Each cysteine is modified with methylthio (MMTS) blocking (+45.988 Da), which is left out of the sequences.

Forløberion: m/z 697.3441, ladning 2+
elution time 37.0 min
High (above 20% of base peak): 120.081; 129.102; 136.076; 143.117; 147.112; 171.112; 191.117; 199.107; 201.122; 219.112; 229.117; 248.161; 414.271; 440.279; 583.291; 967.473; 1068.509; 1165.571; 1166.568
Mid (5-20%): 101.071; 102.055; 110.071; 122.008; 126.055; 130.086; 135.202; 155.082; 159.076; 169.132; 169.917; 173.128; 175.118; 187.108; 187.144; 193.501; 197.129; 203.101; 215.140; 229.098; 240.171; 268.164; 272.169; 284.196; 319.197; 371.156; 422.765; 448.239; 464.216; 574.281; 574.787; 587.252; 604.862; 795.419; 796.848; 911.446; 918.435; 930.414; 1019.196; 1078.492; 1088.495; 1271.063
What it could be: {"VEPTGDSFLEATK": "confident, 99%"}
Mods: none
Chemical formula: C61H96N14O23
Calculated monoisotopic mass: 1392.6773 Da
Share of listed intensity explained: 55%
Backbone bonds with an ion: 8 of 12
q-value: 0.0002
From protein: Probable hydroxyacid-oxoacid transhydrogenase, mitochondrial (LOC103512568, A0A1S3D6P1)
Position in protein: 113-125
Neutral mass: 1392.674 Da
Residues whose order the peaks leave open: V1-E2, G5-D6, S7-L9
Fragment matches: 147.112 (y1), 248.161 (y2), 319.197 (y3), 448.239 (y4), 795.419 (y7), 967.473 (y9), 1068.509 (y10), 1165.571 (y11), 583.291 (y11++), 229.117 (b2), 129.102 (y1-H2O), 130.086 (y1-NH3), 574.281 (y11-H2O++), 201.122 (a2), 159.076 (int(TG)), 171.112 (int(PT-CO)), 199.107 (int(PT)), 371.156 (int(PTGD)), 102.055 (E immonium), 120.081 (F immonium), 574.787 (y11-H2O++ iso1), 1166.568 (y11 iso1)

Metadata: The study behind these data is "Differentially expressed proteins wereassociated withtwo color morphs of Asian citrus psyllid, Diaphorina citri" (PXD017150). Sample: Diaphorina citri. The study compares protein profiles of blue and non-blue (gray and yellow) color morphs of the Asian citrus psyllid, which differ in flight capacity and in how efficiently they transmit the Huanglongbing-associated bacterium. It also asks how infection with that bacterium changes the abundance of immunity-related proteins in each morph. Protease: trypsin. Analysis was carried out on Q Exactive.